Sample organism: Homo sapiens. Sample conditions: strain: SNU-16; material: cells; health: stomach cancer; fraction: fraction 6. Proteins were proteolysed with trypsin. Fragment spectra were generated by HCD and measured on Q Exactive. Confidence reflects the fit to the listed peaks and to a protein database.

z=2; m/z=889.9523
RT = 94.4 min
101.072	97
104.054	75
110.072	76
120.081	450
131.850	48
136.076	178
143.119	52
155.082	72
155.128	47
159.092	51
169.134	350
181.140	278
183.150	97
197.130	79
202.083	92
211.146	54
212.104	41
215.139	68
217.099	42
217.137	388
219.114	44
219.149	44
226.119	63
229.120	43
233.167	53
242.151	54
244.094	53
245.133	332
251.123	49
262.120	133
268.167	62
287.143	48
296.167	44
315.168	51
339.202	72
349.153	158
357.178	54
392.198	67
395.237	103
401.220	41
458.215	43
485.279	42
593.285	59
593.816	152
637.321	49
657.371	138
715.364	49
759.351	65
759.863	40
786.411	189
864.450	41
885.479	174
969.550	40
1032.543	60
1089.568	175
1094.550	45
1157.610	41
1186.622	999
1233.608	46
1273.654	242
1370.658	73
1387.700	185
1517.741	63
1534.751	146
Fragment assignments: 181.140 is y1 +R(+6.02), 296.167 is y2 +D, 395.237 is y3 +V, 657.371 is y5 +YV, 786.411 is y6 +E, 885.479 is y7 +V, 1032.543 is y8 +F, 1089.568 is y9 +G, 1186.622 is y10 +P, 593.816 is y10^2+, 1273.654 is y11 +S, 1387.700 is y12 +N, 245.133 is b2 +LM, 392.198 is b3 +F, 1517.741 is y13-17, 217.137 is a2, 155.082 is int PG, 202.083 is int NS, 229.120 is int VE, 262.120 is int FN, 349.153 is int FNS, 401.220 is int PGFV, 104.054 is immonium M, 120.081 is immonium F, 136.076 is immonium Y
Peptide call: LMFNSPGFVEYVVDR(+6.02)
Estimated probability: 99%
Modifications: a heavy SILAC label on R15
Formula: C76[13C]6H121N19O23S
Monoisotopic mass: 1777.8805 Da
Mass error: +5.4 ppm
Protein: 26S proteasome non-ATPase regulatory subunit 5 (PSMD5, Q16401)
Organism: Homo sapiens
Measured neutral mass: 1777.890 Da
Residues whose order the peaks leave open: L1-M2, Y11-V12